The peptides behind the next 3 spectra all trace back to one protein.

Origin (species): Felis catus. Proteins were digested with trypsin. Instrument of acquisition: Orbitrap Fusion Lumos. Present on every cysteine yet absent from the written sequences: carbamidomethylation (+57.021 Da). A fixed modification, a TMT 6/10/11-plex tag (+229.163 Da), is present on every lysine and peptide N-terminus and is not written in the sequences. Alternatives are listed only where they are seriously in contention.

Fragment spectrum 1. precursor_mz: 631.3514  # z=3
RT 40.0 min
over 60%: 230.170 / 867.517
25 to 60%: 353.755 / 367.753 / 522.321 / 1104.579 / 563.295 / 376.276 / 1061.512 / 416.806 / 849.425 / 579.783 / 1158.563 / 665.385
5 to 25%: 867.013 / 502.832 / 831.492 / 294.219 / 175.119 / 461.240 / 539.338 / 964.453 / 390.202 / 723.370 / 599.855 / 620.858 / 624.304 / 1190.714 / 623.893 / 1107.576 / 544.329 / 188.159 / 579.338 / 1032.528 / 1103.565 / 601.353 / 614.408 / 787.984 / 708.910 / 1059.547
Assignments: 175.119 = y1+; 563.295 = y5+; 849.425 = y8+; 964.453 = y9+; 1061.512 = y10+; 1158.563 = y11+; 579.783 = y11++; 294.219 = b1++; 367.753 = b2++; 522.321 = b5++; 579.338 = b6++; 665.385 = b8++; 620.858 = b7-H2O++; 230.170 = tag ion
Putative peptide: KFPPDNTAPYGAR - confident

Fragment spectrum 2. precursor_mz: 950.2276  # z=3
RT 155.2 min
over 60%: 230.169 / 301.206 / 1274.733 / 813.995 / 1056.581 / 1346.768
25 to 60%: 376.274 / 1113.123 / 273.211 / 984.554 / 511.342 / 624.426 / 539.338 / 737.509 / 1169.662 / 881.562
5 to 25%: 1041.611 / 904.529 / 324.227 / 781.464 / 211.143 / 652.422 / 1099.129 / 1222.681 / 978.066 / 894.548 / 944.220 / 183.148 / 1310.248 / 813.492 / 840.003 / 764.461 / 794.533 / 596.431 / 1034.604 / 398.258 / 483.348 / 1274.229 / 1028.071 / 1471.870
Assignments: 376.274 = y1+; 539.338 = y2+; 652.422 = y3+; 781.464 = y4+; 894.548 = y5+; 1041.611 = y6+; 764.461 = y8++; 813.995 = y9++; 984.554 = y12++; 1028.071 = y13++; 1056.581 = y14++; 1113.123 = y15++; 1169.662 = y16++; 1274.733 = y18++; 301.206 = b1+; 398.258 = b2+; 511.342 = b3+; 624.426 = b4+; 737.509 = b5+; 794.533 = b6+; 881.562 = b7+; 1222.681 = b10+; 840.003 = b12++; 904.529 = b13++; 978.066 = b14++; 1034.604 = b15++; 1099.129 = b16++; 273.211 = a1+; 483.348 = a3+; 596.431 = a4+; 944.220 = precursor-H2O+++; 183.148 = int. PI-CO; 211.143 = int. PI; 324.227 = int. PII; 230.169 = tag ion
Putative peptide: APIILGSPEDVKEFLEIYK - confident

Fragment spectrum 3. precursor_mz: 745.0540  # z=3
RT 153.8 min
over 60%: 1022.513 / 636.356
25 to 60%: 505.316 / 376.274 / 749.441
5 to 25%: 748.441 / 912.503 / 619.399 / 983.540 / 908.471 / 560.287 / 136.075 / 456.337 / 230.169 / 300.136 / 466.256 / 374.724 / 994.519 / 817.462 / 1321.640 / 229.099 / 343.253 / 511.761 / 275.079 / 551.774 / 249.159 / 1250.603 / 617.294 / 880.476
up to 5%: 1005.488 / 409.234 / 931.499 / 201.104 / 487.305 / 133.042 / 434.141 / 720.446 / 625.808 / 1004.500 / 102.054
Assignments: 376.274 = y1+; 505.316 = y2+; 636.356 = y3+; 749.441 = y4+; 912.503 = y5+; 983.540 = y6+; 343.253 = b1+; 456.337 = b2+; 619.399 = b3+; 748.441 = b4+; 908.471 = b5+; 1022.513 = b6+; 1250.603 = b8+; 1321.640 = b9+; 487.305 = y2-H2O+; 1004.500 = b6-H2O+; 1005.488 = b6-NH3+; 720.446 = a4+; 880.476 = a5+; 994.519 = a6+; 201.104 = int. PM-CO; 229.099 = int. PM; 275.079 = int. CN; 300.136 = int. PMA; 102.054 = immonium E; 133.042 = immonium C(cam); 136.075 = immonium Y; 230.169 = tag ion
Putative peptide: LLYECNPMAYIMEK - confident

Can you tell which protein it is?
Fructose-1,6-bisphosphatase 1 (FBP1, A0ABI7WF20).

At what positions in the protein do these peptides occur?
KFPPDNTAPYGAR (232-244), LLYECNPMAYIMEK (278-291), APIILGSPEDVKEFLEIYK (315-333).

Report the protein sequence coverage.
Coverage by residue: 46 of 338 (14%).